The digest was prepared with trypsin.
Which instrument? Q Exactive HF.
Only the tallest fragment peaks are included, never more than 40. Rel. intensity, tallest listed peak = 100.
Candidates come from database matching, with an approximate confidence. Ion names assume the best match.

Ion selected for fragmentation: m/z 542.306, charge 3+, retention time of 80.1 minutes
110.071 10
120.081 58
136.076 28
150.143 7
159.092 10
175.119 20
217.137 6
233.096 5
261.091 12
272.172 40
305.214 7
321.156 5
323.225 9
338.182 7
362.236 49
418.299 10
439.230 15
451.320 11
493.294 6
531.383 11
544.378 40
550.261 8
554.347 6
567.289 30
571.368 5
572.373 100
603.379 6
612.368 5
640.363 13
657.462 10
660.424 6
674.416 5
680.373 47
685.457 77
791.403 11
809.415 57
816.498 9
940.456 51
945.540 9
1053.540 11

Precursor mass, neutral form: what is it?
From (m/z − 1.00728) × 3 we get 1623.896 Da.

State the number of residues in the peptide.
It has 11 residues.

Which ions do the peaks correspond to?
- Y immonium, 136.076
- y(1)+, 175.119
- internal ME-CO, 233.096
- internal ME, 261.091
- whole tag, 305.214
- y(2)-NH3+, 321.156
- y(2)+, 338.182
- b(1)+, 362.236
- y(3)+, 439.230
- a(3)+, 544.378
- y(4)-NH3+, 550.261
- y(4)+, 567.289
- b(3)+, 572.373
- a(4)+, 657.462
- y(5)+, 680.373
- b(4)+, 685.457
- y(6)-H2O+, 791.403
- y(6)+, 809.415
- b(5)+, 816.498
- y(7)+, 940.456
- b(6)+, 945.540
- y(8)+, 1053.540

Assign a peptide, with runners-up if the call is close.
[TMTpro]-GPILMELQTYR
How sure: near certain

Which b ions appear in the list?
b1, b3, b4, b5 and b6.

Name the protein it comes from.
Pyruvate dehydrogenase E1 component subunit alpha, somatic form, mitochondrial (Pdha1, P26284), residues 278 to 288; it is shared, with other genes numbering 1.